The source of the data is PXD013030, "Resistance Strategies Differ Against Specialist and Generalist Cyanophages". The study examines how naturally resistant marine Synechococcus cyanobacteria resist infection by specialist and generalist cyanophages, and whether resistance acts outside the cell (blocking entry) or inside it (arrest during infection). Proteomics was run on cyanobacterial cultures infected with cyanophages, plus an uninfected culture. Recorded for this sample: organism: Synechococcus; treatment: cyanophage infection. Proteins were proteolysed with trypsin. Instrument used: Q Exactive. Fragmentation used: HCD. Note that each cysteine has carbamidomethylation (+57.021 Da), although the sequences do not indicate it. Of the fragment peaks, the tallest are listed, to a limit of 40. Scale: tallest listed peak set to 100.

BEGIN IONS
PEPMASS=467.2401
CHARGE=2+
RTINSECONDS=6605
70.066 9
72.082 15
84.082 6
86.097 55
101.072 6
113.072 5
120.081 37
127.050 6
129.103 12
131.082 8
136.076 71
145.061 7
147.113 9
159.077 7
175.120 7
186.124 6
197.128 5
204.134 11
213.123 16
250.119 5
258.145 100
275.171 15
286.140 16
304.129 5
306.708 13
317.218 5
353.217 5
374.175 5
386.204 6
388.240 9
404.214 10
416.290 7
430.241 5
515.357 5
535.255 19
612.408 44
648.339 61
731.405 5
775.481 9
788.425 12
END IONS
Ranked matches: {"DGLLDCLK": "90%"}
Formula: C39H68N10O14S | Monoisotopic mass: 932.4637 Da | Precursor error: +2.1 ppm | Matched intensity: 43%
Ion assignments:
mz,ion
84.08,imm K-NH3
86.10,imm L/I
129.10,y1-H2O
145.06,a2
147.11,y1
258.15,a3
286.14,b3
535.26,y4
648.34,y5